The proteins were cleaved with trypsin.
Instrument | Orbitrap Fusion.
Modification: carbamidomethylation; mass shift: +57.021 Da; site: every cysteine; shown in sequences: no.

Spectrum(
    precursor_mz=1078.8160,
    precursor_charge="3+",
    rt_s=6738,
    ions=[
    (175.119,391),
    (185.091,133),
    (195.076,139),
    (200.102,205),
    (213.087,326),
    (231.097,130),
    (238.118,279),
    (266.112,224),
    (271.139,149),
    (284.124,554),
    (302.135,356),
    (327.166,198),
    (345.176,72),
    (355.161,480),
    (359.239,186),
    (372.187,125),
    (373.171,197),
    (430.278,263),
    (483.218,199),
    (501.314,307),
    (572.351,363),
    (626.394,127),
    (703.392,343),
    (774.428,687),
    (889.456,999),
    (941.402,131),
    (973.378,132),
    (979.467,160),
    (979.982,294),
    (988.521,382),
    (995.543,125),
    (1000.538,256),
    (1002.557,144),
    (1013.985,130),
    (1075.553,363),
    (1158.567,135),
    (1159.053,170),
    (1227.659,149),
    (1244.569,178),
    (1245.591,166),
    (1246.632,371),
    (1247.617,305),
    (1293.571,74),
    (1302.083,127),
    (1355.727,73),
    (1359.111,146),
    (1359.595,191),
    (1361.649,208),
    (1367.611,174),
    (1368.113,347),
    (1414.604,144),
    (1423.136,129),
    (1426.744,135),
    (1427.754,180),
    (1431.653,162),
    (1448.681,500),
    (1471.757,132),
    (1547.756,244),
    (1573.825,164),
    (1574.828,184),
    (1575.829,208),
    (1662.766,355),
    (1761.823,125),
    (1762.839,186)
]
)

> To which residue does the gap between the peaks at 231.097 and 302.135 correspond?
Between the peaks lies a gap of 71.038, matching alanine (A), for which the residue mass is 71.037.

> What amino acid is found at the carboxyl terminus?
Arginine (R).

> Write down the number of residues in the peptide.
A total of 32 residues.

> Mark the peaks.
y1 175.119, AQ internal 200.102, b2-H2O 213.087, b2 231.097, AAQ internal 271.139, b3-H2O 284.124, b3 302.135, a4 345.176, b4-H2O 355.161, y3 359.239, TAAQ internal 372.187, b4 373.171, y4 430.278, b5-H2O 483.218, y5 501.314, y6 572.351, y7 703.392, y8 774.428, y9 889.456, y10 988.521, y20 2+ 1013.985, y11 1075.553, y23 2+ 1158.567, y25 2+ 1244.569, y13 1246.632, y26-NH3 2+ 1293.571, y26 2+ 1302.083, y27-NH3 2+ 1359.111, y14 1361.649, y27 2+ 1367.611, y27 2+ M+1 1368.113, y28-NH3 2+ 1423.136, y28 2+ 1431.653, y15 1448.681, y16 1547.756, y17 1662.766, y18 1761.823, y18 M+1 1762.839

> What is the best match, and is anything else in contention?
ETAAQMDGDAFAHQVDVSDGNSVDAMAAAALR (confidence 0.99)